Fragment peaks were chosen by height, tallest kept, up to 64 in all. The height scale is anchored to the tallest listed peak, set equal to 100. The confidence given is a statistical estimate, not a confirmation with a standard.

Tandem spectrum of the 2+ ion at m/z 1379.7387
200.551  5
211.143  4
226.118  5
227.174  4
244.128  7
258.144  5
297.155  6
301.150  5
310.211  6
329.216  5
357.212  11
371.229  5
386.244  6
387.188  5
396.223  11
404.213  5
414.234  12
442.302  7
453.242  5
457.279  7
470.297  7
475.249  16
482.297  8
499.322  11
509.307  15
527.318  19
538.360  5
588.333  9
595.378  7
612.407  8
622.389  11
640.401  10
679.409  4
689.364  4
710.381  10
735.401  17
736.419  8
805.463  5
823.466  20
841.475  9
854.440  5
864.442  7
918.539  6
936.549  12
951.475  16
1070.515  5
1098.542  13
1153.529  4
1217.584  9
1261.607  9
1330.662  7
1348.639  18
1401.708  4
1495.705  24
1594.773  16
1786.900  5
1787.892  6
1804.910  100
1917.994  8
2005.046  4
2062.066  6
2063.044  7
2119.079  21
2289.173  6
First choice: LLSGVGIGGSIPIVFSYFSEFLAQEK (high, 99%)
Mods: none; Calculated mass: 2757.4629 Da; Precursor mass error: -0.0 ppm; Share of listed intensity explained: 77%; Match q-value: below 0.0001; Precursor neutral mass: 2757.463 Da
Peak annotations:
- int(IP), 211.143
- int(SGV-H2O), 226.118
- b2, 227.174
- int(SGV), 244.128
- y2-H2O, 258.144
- int(SGVG), 301.150
- int(PIV), 310.211
- int(LSGV), 357.212
- b4, 371.229
- y3-NH3, 387.188
- y3, 404.213
- a5, 442.302
- int(PIVF), 457.279
- b5, 470.297
- y4, 475.249
- a6, 499.322
- b6-H2O, 509.307
- b6, 527.318
- y5, 588.333
- a7, 612.407
- b7-H2O, 622.389
- b7, 640.401
- b8-H2O, 679.409
- y6, 735.401
- b10-H2O, 823.466
- b10, 841.475
- y14++, 854.440
- y7, 864.442
- b11-H2O, 936.549
- y8, 951.475
- y9, 1098.542
- y10, 1261.607
- y11, 1348.639
- y12, 1495.705
- y13, 1594.773
- y15-H2O, 1786.900
- y15-NH3, 1787.892
- y15, 1804.910
- y16, 1917.994
- y19, 2119.079
- y21, 2289.173

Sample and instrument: The sample comes from Mus musculus. The sample: genotype: wild type. Proteins were subjected to digestion with trypsin. The instrument in this experiment was Q Exactive Plus; ions were fragmented by HCD.